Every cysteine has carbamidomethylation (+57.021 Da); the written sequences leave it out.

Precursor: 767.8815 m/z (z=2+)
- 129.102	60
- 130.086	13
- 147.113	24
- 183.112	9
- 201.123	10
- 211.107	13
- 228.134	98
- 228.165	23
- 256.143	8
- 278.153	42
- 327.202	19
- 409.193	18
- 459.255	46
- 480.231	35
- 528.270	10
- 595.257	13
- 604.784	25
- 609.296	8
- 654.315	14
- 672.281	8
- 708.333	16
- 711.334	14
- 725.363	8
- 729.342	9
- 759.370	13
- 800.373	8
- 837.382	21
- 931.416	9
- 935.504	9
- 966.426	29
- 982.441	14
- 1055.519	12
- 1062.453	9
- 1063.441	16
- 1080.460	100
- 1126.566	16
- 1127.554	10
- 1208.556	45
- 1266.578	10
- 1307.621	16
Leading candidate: LNVKNEELDAMMK - 99%
PTMs: none | Theoretical neutral mass: 1533.7531 Da | Error: -3.0 ppm | Share of listed intensity explained: 78% | Bond coverage: 12 of 12 | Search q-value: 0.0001 | Measured neutral mass: 1533.748 Da | Order taken from the database: none
Explained peaks: y9 at 1080.460, b2 at 228.134, y1-H2O at 129.102, y10 at 1208.556, y2 at 278.153, y4 at 480.231, y8 at 966.426, y10++ at 604.784, y1 at 147.113, y7 at 837.382, b3 at 327.202, y3 at 409.193, y9-NH3 at 1063.441, y6 at 708.333, b10 at 1126.566, y11 at 1307.621, y11++ at 654.315, y12++ at 711.334, b2-NH3 at 211.107, precursor-NH3++ at 759.370, y5 at 595.257, y1-NH3 at 130.086, b9 at 1055.519, b9++ at 528.270, y9-H2O at 1062.453

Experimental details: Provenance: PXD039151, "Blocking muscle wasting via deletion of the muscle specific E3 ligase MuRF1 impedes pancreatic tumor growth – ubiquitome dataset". Taxonomy: Mus musculus. Sample details: material: tibialis anterior muscle (pooled); extract: diGly (K-ε-GG) ubiquitin remnant peptide enrichment. Proteolysis: trypsin. The peptide ions were fragmented by HCD; the mass spectrometer was Orbitrap Fusion Lumos.